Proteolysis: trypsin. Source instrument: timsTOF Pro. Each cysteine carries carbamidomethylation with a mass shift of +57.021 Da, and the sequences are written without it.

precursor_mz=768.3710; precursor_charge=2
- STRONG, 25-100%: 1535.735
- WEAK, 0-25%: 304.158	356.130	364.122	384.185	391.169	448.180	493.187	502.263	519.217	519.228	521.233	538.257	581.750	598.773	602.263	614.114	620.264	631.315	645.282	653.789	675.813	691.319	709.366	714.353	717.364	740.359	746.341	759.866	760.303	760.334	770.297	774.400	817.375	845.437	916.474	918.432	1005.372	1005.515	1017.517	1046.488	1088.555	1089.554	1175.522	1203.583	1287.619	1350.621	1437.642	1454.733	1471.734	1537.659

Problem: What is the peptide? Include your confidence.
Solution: GKM[Oxidation]DATAAELVEER (0.99)

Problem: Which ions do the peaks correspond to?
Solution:
* 304.158 = y2
* 774.400 = y6
* 845.437 = y7
* 916.474 = y8
* 1017.517 = y9
* 1088.555 = y10
* 1203.583 = y11
* 1350.621 = y12
* 675.813 = y12²⁺
* 448.180 = b4
* 519.228 = b5
* 620.264 = b6
* 384.185 = b4-CH4SO
* 602.263 = b6-H2O
* 759.866 = precursor-NH3²⁺
* 1535.735 = precursor
* 1089.554 = y10 13C

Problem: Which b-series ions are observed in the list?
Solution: b4, b5 and b6.